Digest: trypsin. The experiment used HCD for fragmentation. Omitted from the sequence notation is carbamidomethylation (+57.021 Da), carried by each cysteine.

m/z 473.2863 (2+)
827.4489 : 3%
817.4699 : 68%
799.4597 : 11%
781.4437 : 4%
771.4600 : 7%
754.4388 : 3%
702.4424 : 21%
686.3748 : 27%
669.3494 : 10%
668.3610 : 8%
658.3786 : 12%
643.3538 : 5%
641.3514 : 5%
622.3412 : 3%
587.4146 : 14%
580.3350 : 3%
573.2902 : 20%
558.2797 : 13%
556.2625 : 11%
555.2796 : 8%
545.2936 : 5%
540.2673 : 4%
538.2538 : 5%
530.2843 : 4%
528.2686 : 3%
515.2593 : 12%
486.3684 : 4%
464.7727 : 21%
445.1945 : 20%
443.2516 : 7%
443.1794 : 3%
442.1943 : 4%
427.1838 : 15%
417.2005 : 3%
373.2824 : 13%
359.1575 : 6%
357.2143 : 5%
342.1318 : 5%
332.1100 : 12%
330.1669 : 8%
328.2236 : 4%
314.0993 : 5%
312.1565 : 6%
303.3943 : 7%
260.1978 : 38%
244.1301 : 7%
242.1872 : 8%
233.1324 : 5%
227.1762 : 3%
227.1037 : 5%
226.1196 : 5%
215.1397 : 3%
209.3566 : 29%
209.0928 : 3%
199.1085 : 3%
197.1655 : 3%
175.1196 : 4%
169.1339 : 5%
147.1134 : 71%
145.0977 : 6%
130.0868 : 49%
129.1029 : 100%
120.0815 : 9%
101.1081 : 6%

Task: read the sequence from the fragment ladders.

The 2+ precursor at m/z 473.2863 corresponds to a neutral mass of 944.558 Da.

y ladder from the C-terminus, baseline water + proton = 19.018:
y1 147.1134: +128.0956 = K
y2 260.1978: +113.0844 = L/I
y3 373.2824: +113.0846 = L/I
y4 486.3684: +113.0860 = L/I
y5 587.4146: +101.0462 = T
y6 702.4424: +115.0278 = D
y7 817.4699: +115.0275 = D
MH+ minus the last y ion: 128.10 = K

b series, read from the N-terminus, starting from a proton (1.007):
b2 244.1301: +243.1228 = tentatively D + K, or R + S, order unknown
b3 359.1575: +115.0274 = D
b5 573.2902: +214.1327 = tentatively L/I + T, order unknown
b6 686.3748: +113.0846 = L/I
b7 799.4597: +113.0849 = L/I
Spacing between the final b ion and MH+ minus water: 128.10 = K

It matches KDDTLLLK, which is 944.554 Da by calculation. Note that the steps do not separate L from I.

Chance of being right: 0.99
Explained peaks: 147.1134 [y1+]; 260.1978 [y2+]; 373.2824 [y3+]; 486.3684 [y4+]; 587.4146 [y5+]; 702.4424 [y6+]; 817.4699 [y7+]; 244.1301 [b2+]; 359.1575 [b3+]; 573.2902 [b5+]; 686.3748 [b6+]; 799.4597 [b7+]; 129.1029 [y1-H2O+]; 130.0868 [y1-NH3+]; 242.1872 [y2-H2O+]; 226.1196 [b2-H2O+]; 227.1037 [b2-NH3+]; 342.1318 [b3-NH3+]; 442.1943 [b4-H2O+]; 443.1794 [b4-NH3+]; 555.2796 [b5-H2O+]; 556.2625 [b5-NH3+]; 668.3610 [b6-H2O+]; 669.3494 [b6-NH3+]; 781.4437 [b7-H2O+]; 101.1081 [a1+]; 545.2936 [a5+]; 658.3786 [a6+]; 771.4600 [a7+]; 464.7727 [precursor-NH3++]; 215.1397 [TL internal]; 227.1762 [LL internal]; 312.1565 [DTL-H2O internal]; 314.0993 [DDT-H2O internal]; 328.2236 [TLL internal]; 330.1669 [DTL internal]; 332.1100 [DDT internal]; 443.2516 [DTLL internal]; 445.1945 [DDTL internal]